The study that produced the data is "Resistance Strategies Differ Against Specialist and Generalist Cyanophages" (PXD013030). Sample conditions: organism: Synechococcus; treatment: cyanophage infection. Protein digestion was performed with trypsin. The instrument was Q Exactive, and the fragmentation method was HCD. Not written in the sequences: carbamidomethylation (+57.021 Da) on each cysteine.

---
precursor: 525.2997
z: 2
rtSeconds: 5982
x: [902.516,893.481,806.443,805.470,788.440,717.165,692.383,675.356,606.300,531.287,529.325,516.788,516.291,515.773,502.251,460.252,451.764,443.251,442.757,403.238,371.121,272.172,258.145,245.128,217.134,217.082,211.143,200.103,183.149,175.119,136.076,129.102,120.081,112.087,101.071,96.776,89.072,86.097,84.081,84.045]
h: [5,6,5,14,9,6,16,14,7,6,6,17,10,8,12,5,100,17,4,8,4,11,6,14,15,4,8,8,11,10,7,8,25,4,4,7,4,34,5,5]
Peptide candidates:
#1 FPIYTRPR | 99%
Modifications: none | Elemental formula: C50H76N14O11 | Theoretical neutral mass: 1048.5818 Da | Bond coverage: 6 of 7 | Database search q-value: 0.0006 | Order not fixed by the main ion series: T5-R6
Peak labels: 451.76 (y7^2), 86.10 (L/I immonium), 120.08 (F immonium), 516.79 (prec-NH3^2), 443.25 (y7-NH3^2), 692.38 (y5), 217.13 (a2), 245.13 (b2), 675.36 (y5-NH3), 805.47 (y6), 183.15 (PI-CO internal), 272.17 (y2), 516.29 (prec-H2O^2), 175.12 (y1), 788.44 (y6-NH3), 403.24 (y6^2), 211.14 (PI internal), 136.08 (Y immonium), 529.33 (y4), 902.52 (y7), 112.09 (R-NH3 immonium), 442.76 (y7-H2O^2)